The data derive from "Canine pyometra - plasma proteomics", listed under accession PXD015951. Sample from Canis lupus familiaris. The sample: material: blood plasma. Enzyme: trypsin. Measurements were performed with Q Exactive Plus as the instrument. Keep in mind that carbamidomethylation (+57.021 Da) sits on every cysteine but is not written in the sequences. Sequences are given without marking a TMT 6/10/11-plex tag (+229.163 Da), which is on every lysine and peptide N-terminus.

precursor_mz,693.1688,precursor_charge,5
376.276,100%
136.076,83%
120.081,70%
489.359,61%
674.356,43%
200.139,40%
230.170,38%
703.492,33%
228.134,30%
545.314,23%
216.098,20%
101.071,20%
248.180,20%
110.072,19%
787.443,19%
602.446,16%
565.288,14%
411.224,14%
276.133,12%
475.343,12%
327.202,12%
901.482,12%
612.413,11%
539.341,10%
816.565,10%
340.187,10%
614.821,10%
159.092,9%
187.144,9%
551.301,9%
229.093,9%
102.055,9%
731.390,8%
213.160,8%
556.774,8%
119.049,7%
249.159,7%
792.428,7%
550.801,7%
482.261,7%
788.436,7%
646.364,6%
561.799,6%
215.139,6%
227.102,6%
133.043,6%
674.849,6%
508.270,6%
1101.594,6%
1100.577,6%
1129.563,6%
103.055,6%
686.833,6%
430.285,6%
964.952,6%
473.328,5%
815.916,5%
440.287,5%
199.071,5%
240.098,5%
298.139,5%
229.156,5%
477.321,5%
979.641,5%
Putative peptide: SIDELNNNVESVSQSSSSTFQYITLLK (highly likely)
Mods: only the fixed ones
Elemental formula: C145[13C]8H247N35[15N]2O53
Calculated mass: 3460.7979 Da
Precursor mass error: +2.8 ppm
Order taken from the database: S1-I2, V9-Q21, Y22-I23
Peak assignments:
376.276,100% y1
136.076,83% Imm-Y
120.081,70% Imm-F
489.359,61% y2
674.356,43% b4
200.139,40% LN-CO internal
230.170,38% tag ion
703.492,33% y4
228.134,30% LN internal
545.314,23% b3
216.098,20% SQ internal
101.071,20% Imm-Q
248.180,20% unknown
110.072,19% unknown
787.443,19% b5
602.446,16% y3
565.288,14% unknown
411.224,14% unknown
276.133,12% FQ internal
475.343,12% unknown
327.202,12% unknown
901.482,12% b6
612.413,11% unknown
539.341,10% unknown
816.565,10% unknown
340.187,10% unknown
614.821,10% unknown
159.092,9% unknown
187.144,9% IT-CO internal
551.301,9% unknown
229.093,9% NN internal
102.055,9% Imm-E
731.390,8% unknown
213.160,8% unknown
556.774,8% unknown
119.049,7% unknown
249.159,7% unknown
792.428,7% unknown
550.801,7% unknown
482.261,7% unknown
788.436,7% unknown
646.364,6% a4
561.799,6% unknown
215.139,6% IT internal
227.102,6% unknown
133.043,6% unknown
674.849,6% unknown
508.270,6% unknown
1101.594,6% unknown
1100.577,6% unknown
1129.563,6% b8
103.055,6% unknown
686.833,6% unknown
430.285,6% b2
964.952,6% unknown
473.328,5% unknown
815.916,5% unknown
440.287,5% unknown
199.071,5% unknown
240.098,5% unknown
298.139,5% unknown
229.156,5% unknown
477.321,5% unknown
979.641,5% y6